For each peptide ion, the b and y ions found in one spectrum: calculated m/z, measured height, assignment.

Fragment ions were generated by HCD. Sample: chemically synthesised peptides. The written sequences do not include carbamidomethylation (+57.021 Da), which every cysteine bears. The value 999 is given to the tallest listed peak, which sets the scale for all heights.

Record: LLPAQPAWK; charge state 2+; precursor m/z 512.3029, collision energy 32
147.113 : 60 y1
227.175 : 119 b2
315.174 : 9 y5(2+)
333.192 : 72 y2
399.219 : 999 y7(2+)
404.229 : 18 y3
455.761 : 15 y8(2+)
501.282 : 466 y4
629.341 : 100 y5
700.378 : 233 y6
797.430 : 580 y7

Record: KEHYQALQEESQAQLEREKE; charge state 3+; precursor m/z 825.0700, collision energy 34
148.060 : 151 y1
258.145 : 221 b2
276.155 : 282 y2
279.637 : 18 b4(2+)
281.153 : 19 y4(2+)
343.666 : 122 b5(2+)
379.185 : 349 b6(2+)
395.204 : 454 b3
402.217 : 37 y6(2+)
405.198 : 69 y3
435.727 : 336 b7(2+)
466.246 : 77 y7(2+)
499.756 : 398 b8(2+)
501.764 : 115 y8(2+)
558.267 : 336 b4
561.299 : 567 y4
564.278 : 409 b9(2+)
565.794 : 44 y9(2+)
609.310 : 101 y10(2+)
628.799 : 276 b10(2+)
672.315 : 252 b11(2+)
673.831 : 49 y11(2+)
686.326 : 297 b5
690.342 : 576 y5
736.344 : 86 b12(2+)
738.352 : 50 y12(2+)
757.363 : 545 b6
771.863 : 83 b13(2+)
802.382 : 52 y13(2+)
803.426 : 866 y6
858.924 : 44 y14(2+)
870.447 : 650 b7
894.442 : 55 y15(2+)
931.484 : 715 y7
958.471 : 69 y16(2+)
998.505 : 264 b8
1002.521 : 999 y8
1035.006 : 22 b17(2+)
1040.003 : 52 y17(2+)
1099.527 : 41 b18(2+)
1108.533 : 58 y18(2+)
1127.548 : 147 b9
1130.580 : 248 y9
1173.054 : 29 y19(2+)
1217.612 : 390 y10
1256.591 : 63 b10
1343.623 : 30 b11
1346.655 : 73 y11

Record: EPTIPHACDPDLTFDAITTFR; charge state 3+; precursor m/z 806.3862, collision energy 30
175.119 : 101 y1
227.103 : 19 b2
322.187 : 60 y2
423.235 : 257 y3
524.283 : 591 y4
637.367 : 388 y5
698.859 : 18 y12(2+)
708.404 : 684 y6
823.431 : 999 y7
970.499 : 931 y8
988.962 : 67 y17(2+)
1021.441 : 54 b9
1071.547 : 582 y9
1184.631 : 87 y10
1233.521 : 71 b11
1299.658 : 57 y11
1396.711 : 67 y12

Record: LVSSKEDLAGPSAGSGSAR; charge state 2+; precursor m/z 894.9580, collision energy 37
175.119 : 195 y1
213.160 : 220 b2
300.192 : 55 b3
534.263 : 132 y6
605.300 : 69 y7
692.332 : 39 y8
701.850 : 49 y15(2+)
759.388 : 70 b7
789.385 : 420 y9
846.406 : 999 y10
917.444 : 682 y11
1030.528 : 450 y12
1145.555 : 380 y13
1274.597 : 398 y14
1489.724 : 42 y16
1576.756 : 70 y17